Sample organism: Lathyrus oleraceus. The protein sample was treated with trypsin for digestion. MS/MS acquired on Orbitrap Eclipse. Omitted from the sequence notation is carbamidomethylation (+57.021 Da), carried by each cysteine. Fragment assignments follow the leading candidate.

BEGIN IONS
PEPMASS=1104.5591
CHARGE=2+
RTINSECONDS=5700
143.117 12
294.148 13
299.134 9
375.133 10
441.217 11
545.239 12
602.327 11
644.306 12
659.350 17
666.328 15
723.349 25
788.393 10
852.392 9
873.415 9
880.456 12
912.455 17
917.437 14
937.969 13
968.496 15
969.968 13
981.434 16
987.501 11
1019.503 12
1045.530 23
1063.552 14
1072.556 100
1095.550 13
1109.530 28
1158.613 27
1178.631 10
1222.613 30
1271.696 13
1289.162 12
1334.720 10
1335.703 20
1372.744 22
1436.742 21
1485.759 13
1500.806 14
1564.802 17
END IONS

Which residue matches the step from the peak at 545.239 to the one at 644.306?
It works out to 99.067, which fits valine (V) (residue mass 99.068).

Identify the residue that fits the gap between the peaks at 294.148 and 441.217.
Between the peaks lies a gap of 147.069, matching phenylalanine (F), for which the residue mass is 147.068.

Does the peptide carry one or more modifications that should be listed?
Yes, specifically oxidation on M19.

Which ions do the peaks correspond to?
- 294.148: y2 +M[+15.9949]K
- 441.217: y3 +F
- 666.328: y6 +PGA
- 723.349: y7 +G
- 852.392: y8 +E
- 981.434: y9 +E
- 1109.530: y10 +K
- 1222.613: y11 +I
- 1335.703: y12 +I
- 1436.742: y13 +T
- 1564.802: y14 +Q
- 912.455: y16++ +CV
- 969.968: y17++ +D
- 1019.503: y18++ +V
- 545.239: b5
- 644.306: b6 +V
- 873.415: b8 +QT
- 1485.759: b13
- 602.327: y6-CH4SO
- 788.393: y8-CH4SO
- 917.437: y9-CH4SO
- 1045.530: y10-CH4SO
- 1158.613: y11-CH4SO
- 1271.696: y12-CH4SO
- 659.350: y12-H2O++
- 1372.744: y13-CH4SO
- 1500.806: y14-CH4SO
- 880.456: y16-CH4SO++
- 937.969: y17-CH4SO++
- 987.501: y18-CH4SO++
- 143.117: a2
- 1072.556: prec-CH4SO++
- 1095.550: prec-H2O++
- 375.133: internal VDC

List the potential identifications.
GIVDCVQTIIKEEGPGAFM[+15.9949]K 0.99

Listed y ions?
y2, y3, y6, y7, y8, y9, y10, y11, y12, y13, y14, y16, y17 and y18.

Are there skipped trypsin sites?
missed=1; after K11.

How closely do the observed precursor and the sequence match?
Since the calculated m/z is 1104.5556, the error works out to +3.2 ppm.